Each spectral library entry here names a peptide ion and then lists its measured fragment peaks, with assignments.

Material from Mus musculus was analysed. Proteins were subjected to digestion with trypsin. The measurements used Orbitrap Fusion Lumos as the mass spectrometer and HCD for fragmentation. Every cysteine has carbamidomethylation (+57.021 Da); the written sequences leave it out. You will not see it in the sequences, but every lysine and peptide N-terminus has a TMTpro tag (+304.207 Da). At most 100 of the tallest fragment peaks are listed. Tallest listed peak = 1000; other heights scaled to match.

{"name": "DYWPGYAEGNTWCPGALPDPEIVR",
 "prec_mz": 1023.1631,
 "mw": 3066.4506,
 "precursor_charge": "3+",
 "peaks": [[103.208,16],[104.757,17],[114.765,23],[135.461,19],[136.076,80,"immonium Y"],[155.081,92,"internal PG"],[159.092,123,"immonium W"],[175.119,78,"y1"],[177.247,21],[178.263,204],[198.124,24],[201.086,29,"internal AE"],[210.052,22],[213.087,24,"internal PD"],[215.820,22],[216.098,51,"internal NT"],[226.119,148,"internal PGA"],[227.102,43,"internal PE"],[232.654,23],[264.241,29],[273.120,39,"internal GNT"],[311.208,25],[315.112,44,"internal CPG"],[318.145,49,"internal PGY"],[339.202,28,"internal PGAL"],[340.187,71,"internal PEI"],[386.149,41,"internal CPGA"],[387.271,46,"y3"],[389.183,40,"internal PGYA"],[420.242,167,"b1"],[518.226,29,"internal PGYAE"],[534.535,26],[544.267,27],[551.287,25,"internal PGALPD"],[583.306,248,"b2"],[596.343,45,"y5-NH3"],[605.393,28],[613.368,1000,"y5"],[614.281,28],[741.389,192,"a3"],[769.386,385,"b3"],[825.446,208,"y7"],[863.143,32],[923.459,99,"b5"],[938.535,80,"y8"],[1066.589,40,"y10"],[1086.520,107,"b6"],[1157.565,53,"b7"],[1163.642,286,"y11"],[1164.645,291,"y11 M+1"],[1286.599,51,"b8"],[1287.606,56,"b8 M+1"],[1323.670,60,"y12"],[1324.679,70,"y12 M+1"],[1530.021,36],[1786.894,31]]}
Confidence: near certain

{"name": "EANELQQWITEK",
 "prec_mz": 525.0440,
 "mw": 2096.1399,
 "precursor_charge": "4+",
 "peaks": [[101.071,101,"immonium Q"],[102.055,205,"immonium E"],[146.092,51],[149.126,47],[149.135,85],[149.145,148],[149.155,124],[149.164,75],[149.173,47],[159.076,59],[159.092,751,"immonium W"],[178.263,144],[186.088,59,"internal AN"],[187.071,238],[187.087,71],[194.648,33],[197.128,111,"internal IT-H2O"],[199.072,34],[203.102,110,"internal TE-CO"],[215.139,52,"internal IT"],[225.124,82],[226.082,100,"internal NE-H2O"],[226.164,39,"y1^2+"],[230.170,84],[231.098,66,"internal TE"],[239.114,112],[240.098,101],[242.150,111,"internal LQ"],[244.093,112,"internal NE"],[257.125,197,"internal QQ"],[266.077,31],[270.124,44],[272.176,55],[281.680,78,"y2-H2O^2+"],[283.104,121],[284.088,50],[287.151,76,"internal QW-CO"],[297.136,42],[298.104,41],[301.114,231],[301.677,48],[305.215,159,"cleaved tag"],[315.146,67,"internal QW"],[353.182,47],[357.176,33,"internal NEL"],[366.181,55],[370.209,72,"internal LQQ"],[374.694,176],[388.288,38],[390.715,42],[398.183,47],[399.719,110],[406.261,38,"a1"],[408.235,32],[408.725,132],[425.194,52],[426.178,111],[431.236,80],[434.257,431,"b1"],[450.318,44],[451.320,792,"y1"],[451.356,36],[466.604,34],[477.300,35,"a2"],[481.934,36],[487.284,124,"b2-H2O"],[505.294,350,"b2"],[522.323,31],[556.289,47,"internal LQQW"],[559.295,91],[562.352,79,"y2-H2O"],[580.363,449,"y2"],[587.806,52],[591.343,38,"a3"],[600.839,33],[602.314,37,"b3-NH3"],[609.845,63,"y7-H2O^2+"],[618.337,46],[619.337,521,"b3"],[652.336,73],[663.400,66,"y3-H2O"],[680.409,86],[681.411,1000,"y3"],[689.416,31],[690.417,50],[720.386,71,"a4"],[730.369,38,"b4-H2O"],[731.353,131,"b4-NH3"],[747.379,53],[748.380,976,"b4"],[761.456,70],[762.460,99],[794.495,134,"y4"],[833.463,34],[844.443,69,"b5-NH3"],[861.463,325,"b5"],[980.572,72,"y5"],[989.526,149,"b6"],[1100.555,41,"b7-NH3"],[1117.583,144,"b7"]]}
Confidence: near certain